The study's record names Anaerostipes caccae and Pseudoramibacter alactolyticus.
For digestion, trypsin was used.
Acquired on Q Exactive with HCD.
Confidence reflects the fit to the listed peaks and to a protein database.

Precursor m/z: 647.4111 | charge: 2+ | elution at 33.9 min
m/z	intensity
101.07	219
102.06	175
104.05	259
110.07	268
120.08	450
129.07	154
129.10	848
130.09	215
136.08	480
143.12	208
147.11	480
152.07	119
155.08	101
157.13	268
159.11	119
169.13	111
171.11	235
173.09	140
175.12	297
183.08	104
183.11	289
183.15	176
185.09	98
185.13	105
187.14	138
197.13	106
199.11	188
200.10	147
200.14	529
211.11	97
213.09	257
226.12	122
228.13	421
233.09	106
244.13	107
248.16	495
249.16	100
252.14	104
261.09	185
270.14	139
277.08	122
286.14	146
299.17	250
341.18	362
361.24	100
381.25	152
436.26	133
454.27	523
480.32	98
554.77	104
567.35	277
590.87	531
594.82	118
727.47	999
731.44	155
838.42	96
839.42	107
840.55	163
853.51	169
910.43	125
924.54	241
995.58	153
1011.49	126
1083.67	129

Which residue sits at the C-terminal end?
The residue is lysine (K).

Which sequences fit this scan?
IPDKIPVIAVTK [confident, 99%]

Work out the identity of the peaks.
129.10 y1-H2O | 130.09 y1-NH3 | 147.11 y1 | 183.15 a2 | 248.16 y2 | 341.18 int(PDK) | 381.25 int(PVIA) | 436.26 b4-H2O | 454.27 b4 | 480.32 int(PVIAV) | 567.35 b5 | 590.87 y11 2+ | 727.47 y7 | 840.55 y8 | 1083.67 y10

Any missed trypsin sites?
1 in total, after K4.